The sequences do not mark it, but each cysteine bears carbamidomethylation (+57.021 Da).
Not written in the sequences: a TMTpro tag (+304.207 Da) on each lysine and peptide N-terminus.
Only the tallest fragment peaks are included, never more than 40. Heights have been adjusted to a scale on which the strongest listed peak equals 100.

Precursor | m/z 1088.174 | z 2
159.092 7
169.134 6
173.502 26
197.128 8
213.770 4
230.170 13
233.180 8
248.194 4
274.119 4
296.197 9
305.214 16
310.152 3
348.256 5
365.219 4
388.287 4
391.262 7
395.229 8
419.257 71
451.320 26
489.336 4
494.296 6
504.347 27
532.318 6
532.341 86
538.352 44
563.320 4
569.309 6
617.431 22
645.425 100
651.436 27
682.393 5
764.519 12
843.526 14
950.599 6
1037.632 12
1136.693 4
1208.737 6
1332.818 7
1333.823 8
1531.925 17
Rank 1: NLLPTPVVSWLISK, near certain, 99%
Mods: only the fixed ones
Explained intensity: 84%
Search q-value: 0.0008
Precursor neutral mass: 2174.333 Da
Peaks accounted for: imm(W) = 159.092 | internal PV-CO = 169.134 | internal PV = 197.128 | internal SW = 274.119 | internal PVV = 296.197 | tag ion = 305.214 | a1 = 391.262 | internal PTPV = 395.229 | b1 = 419.257 | y1 = 451.320 | internal PTPVV = 494.296 | a2 = 504.347 | b2 = 532.341 | y2 = 538.352 | internal PVVSW = 569.309 | a3 = 617.431 | b3 = 645.425 | y3 = 651.436 | internal PVVSWL = 682.393 | y4 = 764.519 | b5 = 843.526 | y5 = 950.599 | y6 = 1037.632 | y7 = 1136.693 | y9 = 1332.818 | y9 13C = 1333.823

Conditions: The analysed material came from Rattus norvegicus. Sample conditions: material: whole brain. Enzyme: trypsin. The peptide ions were fragmented by HCD; the mass spectrometer was Orbitrap Fusion.